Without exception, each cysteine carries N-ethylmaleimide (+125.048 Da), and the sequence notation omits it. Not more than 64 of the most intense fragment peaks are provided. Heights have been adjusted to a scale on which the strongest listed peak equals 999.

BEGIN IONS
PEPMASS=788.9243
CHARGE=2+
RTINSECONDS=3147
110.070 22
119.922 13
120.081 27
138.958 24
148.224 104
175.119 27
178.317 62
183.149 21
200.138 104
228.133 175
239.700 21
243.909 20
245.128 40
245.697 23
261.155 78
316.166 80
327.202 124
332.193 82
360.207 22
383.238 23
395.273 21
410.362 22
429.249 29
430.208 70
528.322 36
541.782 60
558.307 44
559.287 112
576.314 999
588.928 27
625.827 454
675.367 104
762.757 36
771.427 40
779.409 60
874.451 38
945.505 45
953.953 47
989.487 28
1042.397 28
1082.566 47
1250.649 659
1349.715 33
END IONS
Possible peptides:
- NLVPAHAEQELLSR (0.90)
Formula: C68H113N21O22
Calculated monoisotopic mass: 1575.8369 Da
Mass error: -1.8 ppm
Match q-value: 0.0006
Residues the ladder does not order: N1-L2, P4-A5, A7-S13
Identified fragments:
175.12	y1
945.51	y8
1082.57	y9
541.78	y9²⁺
1250.65	y11
625.83	y11²⁺
1349.72	y12
675.37	y12²⁺
228.13	b2
327.20	b3
200.14	a2
110.07	Imm-H

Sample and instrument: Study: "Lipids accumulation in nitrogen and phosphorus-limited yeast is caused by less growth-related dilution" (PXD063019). Species listed for the study: Yarrowia lipolytica and Rhodotorula toruloides. Experimental condition: strain: IFO0880; material: cells; method: label-free data-dependent acquisition, Orbitrap Fusion Lumos. The peptides come from proteins digested with trypsin. The spectra were recorded with HCD fragmentation.